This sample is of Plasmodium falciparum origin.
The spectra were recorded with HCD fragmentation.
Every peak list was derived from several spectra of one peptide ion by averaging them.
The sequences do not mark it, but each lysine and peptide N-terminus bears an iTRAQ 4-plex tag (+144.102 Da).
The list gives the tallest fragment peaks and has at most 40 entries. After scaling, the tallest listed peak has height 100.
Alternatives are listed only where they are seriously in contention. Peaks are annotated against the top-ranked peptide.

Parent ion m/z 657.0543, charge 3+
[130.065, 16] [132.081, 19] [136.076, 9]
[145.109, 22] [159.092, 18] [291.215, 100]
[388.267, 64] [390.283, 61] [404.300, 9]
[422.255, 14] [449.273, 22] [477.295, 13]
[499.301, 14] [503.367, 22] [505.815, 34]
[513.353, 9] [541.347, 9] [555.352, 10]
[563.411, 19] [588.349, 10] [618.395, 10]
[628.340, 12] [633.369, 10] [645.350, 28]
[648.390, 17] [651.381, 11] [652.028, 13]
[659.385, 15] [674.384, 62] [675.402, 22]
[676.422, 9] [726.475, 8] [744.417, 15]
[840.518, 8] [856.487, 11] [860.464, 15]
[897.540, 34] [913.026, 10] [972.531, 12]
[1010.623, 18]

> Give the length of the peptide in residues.
13 amino acid residues.

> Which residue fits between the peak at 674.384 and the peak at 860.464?
The spacing of 186.080 matches tryptophan (W), whose residue mass is 186.079.

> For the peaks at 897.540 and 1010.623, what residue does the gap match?
That is a gap of 113.083, so it matches leucine or isoleucine (L/I) (residue mass 113.084).

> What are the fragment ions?
291.215  y1 +K
563.411  y2 +K
726.475  y3 +Y
840.518  y4 +N
897.540  y5 +G
449.273  y5 2+
1010.623  y6 +I
505.815  y6 2+
555.352  y7 2+ +V
648.390  y8 2+ +W
856.487  y12 2+
674.384  b5
860.464  b6 +W
541.347  b4-H2O
651.381  precursor-NH3 3+
136.076  imm Y
159.092  imm W
145.109  intact tag

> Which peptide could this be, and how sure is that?
ISLTDWVIGNYKK (prob. 0.99)